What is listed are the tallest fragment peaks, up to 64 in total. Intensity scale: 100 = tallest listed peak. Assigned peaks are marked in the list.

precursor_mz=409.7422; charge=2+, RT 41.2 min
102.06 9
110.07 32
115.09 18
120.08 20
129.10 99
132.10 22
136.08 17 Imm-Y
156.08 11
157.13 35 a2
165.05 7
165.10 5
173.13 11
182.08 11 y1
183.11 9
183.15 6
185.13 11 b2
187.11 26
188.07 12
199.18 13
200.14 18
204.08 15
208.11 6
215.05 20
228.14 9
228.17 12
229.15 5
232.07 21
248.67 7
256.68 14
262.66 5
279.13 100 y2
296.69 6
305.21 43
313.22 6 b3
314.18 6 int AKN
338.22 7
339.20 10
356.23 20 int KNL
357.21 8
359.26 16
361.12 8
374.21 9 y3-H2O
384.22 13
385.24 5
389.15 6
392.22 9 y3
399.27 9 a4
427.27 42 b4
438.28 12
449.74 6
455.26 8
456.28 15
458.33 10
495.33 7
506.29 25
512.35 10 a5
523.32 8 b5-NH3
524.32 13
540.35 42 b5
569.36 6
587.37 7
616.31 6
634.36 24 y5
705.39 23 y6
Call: LAKNLPY
Chance of being right: 99%
Could also be: none found
PTMs: none
Monoisotopic mass: 817.4698 Da
Precursor error: +0.1 ppm
Explained intensity: 36%
Species: Homo sapiens

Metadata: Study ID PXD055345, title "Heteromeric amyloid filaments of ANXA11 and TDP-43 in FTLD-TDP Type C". Sample origin: Homo sapiens. Sample details: material: prefrontal cortex, sarkosyl-insoluble filament extract; clinical group: FTLD-TDP type C; extract: sarkosyl-insoluble, chymotrypsin digest; fraction: 2. Proteolysis: chymotrypsin. Spectra from Q Exactive Plus, fragmentation method HCD.